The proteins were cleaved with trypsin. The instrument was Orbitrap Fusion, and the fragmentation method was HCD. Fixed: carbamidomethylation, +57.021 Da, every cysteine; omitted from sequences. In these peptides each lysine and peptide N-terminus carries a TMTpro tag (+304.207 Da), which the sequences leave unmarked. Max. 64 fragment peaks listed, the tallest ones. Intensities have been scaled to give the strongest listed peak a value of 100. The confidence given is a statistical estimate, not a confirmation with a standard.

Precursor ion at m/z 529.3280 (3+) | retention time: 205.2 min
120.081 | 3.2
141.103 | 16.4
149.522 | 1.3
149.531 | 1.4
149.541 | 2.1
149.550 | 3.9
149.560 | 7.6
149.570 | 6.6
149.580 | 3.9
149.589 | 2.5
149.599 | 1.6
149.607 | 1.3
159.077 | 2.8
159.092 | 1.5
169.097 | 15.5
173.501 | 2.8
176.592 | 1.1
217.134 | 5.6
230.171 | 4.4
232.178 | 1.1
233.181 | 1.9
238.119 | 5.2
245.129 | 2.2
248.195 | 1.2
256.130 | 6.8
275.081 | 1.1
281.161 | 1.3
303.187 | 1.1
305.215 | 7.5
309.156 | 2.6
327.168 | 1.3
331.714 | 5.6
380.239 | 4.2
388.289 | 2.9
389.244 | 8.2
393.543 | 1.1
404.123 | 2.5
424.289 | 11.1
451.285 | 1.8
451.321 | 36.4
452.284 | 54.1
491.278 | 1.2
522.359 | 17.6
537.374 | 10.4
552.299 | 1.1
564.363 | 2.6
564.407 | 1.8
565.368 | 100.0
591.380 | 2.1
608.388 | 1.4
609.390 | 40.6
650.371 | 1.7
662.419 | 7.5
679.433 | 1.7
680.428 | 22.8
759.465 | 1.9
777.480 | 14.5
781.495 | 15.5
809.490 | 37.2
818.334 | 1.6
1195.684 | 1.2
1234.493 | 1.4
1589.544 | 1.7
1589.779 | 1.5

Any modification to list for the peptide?
No modifications to list.

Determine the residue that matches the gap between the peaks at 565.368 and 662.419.
Observed 97.051, residue mass 97.053, matched to proline (P).

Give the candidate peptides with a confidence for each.
- FIPFPASAK (highly likely, 90%)

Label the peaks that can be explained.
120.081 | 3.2 immonium F
141.103 | 16.4 int. PA-CO
149.522 | 1.3 n/a
149.531 | 1.4 n/a
149.541 | 2.1 n/a
149.550 | 3.9 n/a
149.560 | 7.6 n/a
149.570 | 6.6 n/a
149.580 | 3.9 n/a
149.589 | 2.5 n/a
149.599 | 1.6 n/a
149.607 | 1.3 n/a
159.077 | 2.8 int. AS
159.092 | 1.5 n/a
169.097 | 15.5 int. PA
173.501 | 2.8 n/a
176.592 | 1.1 n/a
217.134 | 5.6 int. PF-CO
230.171 | 4.4 n/a
232.178 | 1.1 n/a
233.181 | 1.9 n/a
238.119 | 5.2 int. PAS-H2O
245.129 | 2.2 int. PF
248.195 | 1.2 n/a
256.130 | 6.8 int. PAS
275.081 | 1.1 n/a
281.161 | 1.3 n/a
303.187 | 1.1 n/a
305.215 | 7.5 cleaved tag
309.156 | 2.6 n/a
327.168 | 1.3 int. PASA
331.714 | 5.6 y4-H2O^2
380.239 | 4.2 y5-H2O^2
388.289 | 2.9 n/a
389.244 | 8.2 y5^2
393.543 | 1.1 n/a
404.123 | 2.5 n/a
424.289 | 11.1 a1
451.285 | 1.8 n/a
451.321 | 36.4 y1
452.284 | 54.1 b1
491.278 | 1.2 n/a
522.359 | 17.6 y2
537.374 | 10.4 a2
552.299 | 1.1 n/a
564.363 | 2.6 n/a
564.407 | 1.8 n/a
565.368 | 100.0 b2
591.380 | 2.1 y3-H2O
608.388 | 1.4 n/a
609.390 | 40.6 y3
650.371 | 1.7 n/a
662.419 | 7.5 b3
679.433 | 1.7 n/a
680.428 | 22.8 y4
759.465 | 1.9 y5-H2O
777.480 | 14.5 y5
781.495 | 15.5 a4
809.490 | 37.2 b4
818.334 | 1.6 n/a
1195.684 | 1.2 n/a
1234.493 | 1.4 n/a
1589.544 | 1.7 n/a
1589.779 | 1.5 n/a

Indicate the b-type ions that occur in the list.
b1, b2, b3 and b4.

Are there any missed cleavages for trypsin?
No missed sites.

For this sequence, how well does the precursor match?
Error in ppm: +6.1 (calculated m/z 529.3248).